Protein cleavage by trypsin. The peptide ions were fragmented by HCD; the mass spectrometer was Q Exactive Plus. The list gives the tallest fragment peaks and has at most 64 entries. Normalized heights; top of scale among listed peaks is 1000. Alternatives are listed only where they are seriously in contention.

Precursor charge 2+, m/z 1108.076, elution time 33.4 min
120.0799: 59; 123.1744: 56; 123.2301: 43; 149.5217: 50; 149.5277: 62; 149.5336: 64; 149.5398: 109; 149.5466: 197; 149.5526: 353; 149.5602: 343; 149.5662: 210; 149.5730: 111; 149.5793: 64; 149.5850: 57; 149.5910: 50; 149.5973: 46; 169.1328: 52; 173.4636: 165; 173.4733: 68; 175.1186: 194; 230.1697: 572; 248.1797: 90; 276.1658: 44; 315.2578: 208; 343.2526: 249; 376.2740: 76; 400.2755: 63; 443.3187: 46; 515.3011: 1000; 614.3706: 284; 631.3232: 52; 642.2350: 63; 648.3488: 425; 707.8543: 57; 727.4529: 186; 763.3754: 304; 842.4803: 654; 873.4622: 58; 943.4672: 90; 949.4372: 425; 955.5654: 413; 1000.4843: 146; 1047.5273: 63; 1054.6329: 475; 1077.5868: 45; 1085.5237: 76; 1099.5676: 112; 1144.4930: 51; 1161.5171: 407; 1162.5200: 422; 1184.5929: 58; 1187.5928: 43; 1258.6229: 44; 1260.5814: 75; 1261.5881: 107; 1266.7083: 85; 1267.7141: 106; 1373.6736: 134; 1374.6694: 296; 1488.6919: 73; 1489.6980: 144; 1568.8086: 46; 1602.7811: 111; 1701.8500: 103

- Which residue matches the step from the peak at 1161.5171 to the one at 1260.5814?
  Observed 99.0643, residue mass 99.0684, matched to valine (V).

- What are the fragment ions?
  m/z 515.3011: b3
m/z 842.4803: b6
m/z 230.1697: intact tag
m/z 1054.6329: b8
m/z 648.3488: y5
m/z 949.4372: y8
m/z 1162.5200: y10 isotope
m/z 955.5654: b7
m/z 1161.5171: y10
m/z 763.3754: y6
m/z 614.3706: b4
m/z 343.2526: b1
m/z 315.2578: a1
m/z 175.1186: y1
m/z 727.4529: b5
m/z 1373.6736: y12
m/z 1099.5676: parent-17^2
m/z 1261.5881: y11 isotope
m/z 1267.7141: b10 isotope
m/z 1266.7083: b10
m/z 1260.5814: y11
m/z 1488.6919: y13
m/z 400.2755: b2
m/z 642.2350: internal PDADDQ
m/z 631.3232: y5-17
m/z 1144.4930: y10-17
m/z 276.1658: y2

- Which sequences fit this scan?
    (tmt)-IGDVIDLVPDADDQMLTR, near certain

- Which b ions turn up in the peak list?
  b1, b2, b3, b4, b5, b6, b7, b8 and b10.

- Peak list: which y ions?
  y1, y2, y5, y6, y8, y10, y11, y12 and y13.